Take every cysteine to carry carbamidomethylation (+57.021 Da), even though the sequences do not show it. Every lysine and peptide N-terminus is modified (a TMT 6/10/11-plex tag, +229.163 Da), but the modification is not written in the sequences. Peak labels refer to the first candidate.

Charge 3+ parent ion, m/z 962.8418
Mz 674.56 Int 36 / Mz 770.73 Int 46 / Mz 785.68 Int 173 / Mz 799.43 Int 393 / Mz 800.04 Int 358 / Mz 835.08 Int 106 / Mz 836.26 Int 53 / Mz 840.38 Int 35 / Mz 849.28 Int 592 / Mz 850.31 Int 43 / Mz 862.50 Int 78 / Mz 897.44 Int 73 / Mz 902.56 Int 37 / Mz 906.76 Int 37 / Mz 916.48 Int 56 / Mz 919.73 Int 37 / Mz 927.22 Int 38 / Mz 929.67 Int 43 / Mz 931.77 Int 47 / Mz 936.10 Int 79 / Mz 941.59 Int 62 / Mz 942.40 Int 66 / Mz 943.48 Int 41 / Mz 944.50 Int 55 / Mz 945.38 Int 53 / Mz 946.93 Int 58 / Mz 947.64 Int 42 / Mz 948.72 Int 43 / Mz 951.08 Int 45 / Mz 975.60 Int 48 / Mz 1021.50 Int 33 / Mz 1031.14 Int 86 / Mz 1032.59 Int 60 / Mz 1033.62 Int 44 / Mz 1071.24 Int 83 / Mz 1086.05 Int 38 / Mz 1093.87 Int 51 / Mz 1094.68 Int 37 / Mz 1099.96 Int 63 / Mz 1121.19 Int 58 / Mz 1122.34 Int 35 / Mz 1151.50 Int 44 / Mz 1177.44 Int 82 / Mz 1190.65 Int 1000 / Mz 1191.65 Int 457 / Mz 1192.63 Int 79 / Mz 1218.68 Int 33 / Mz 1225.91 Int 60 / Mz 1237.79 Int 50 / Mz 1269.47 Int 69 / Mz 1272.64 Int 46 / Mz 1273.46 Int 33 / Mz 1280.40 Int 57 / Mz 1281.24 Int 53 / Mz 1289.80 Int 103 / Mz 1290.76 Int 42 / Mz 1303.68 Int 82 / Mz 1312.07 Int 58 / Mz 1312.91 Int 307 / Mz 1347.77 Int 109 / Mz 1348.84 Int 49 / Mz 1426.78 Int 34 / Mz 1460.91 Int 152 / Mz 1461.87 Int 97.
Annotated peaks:
- b12++, 799.43
- y14++, 835.08
- b13++, 849.28
- b6+, 862.50
- b7+, 975.60
- b8+, 1032.59
- b8+ 13C, 1033.62
- b19++, 1177.44
- y10+, 1190.65
- y10+ 13C, 1191.65
- b9+, 1218.68
- y11+, 1289.80
- y11+ 13C, 1290.76
- b10+, 1347.77
- b10+ 13C, 1348.84
- y12+, 1426.78
- b11+, 1460.91
- b11+ 13C, 1461.87
Assignment: LSFVGELGWELHVPQASCLPVYR
Confidence: almost certain, 99%
Modifications: only the fixed ones; Chemical formula: C131[13C]4H205N32[15N]O35S; Calculated monoisotopic mass: 2885.5101 Da; Precursor mass error: -2.3 ppm; Bond coverage: 9 of 22; Protein's organism: Rattus norvegicus; Neutral mass: 2885.504 Da

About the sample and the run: Taxon: Rattus norvegicus. Sample details: strain: Han Wistar (RjHan:WI); time: 12 weeks on diet; diet: CDAA and CSAA animals mixed in one TMT plex. Digestion protease: trypsin. Spectra from Orbitrap Fusion Lumos, fragmentation method CID. MS2 resolution: low (0.5 m/z tolerance).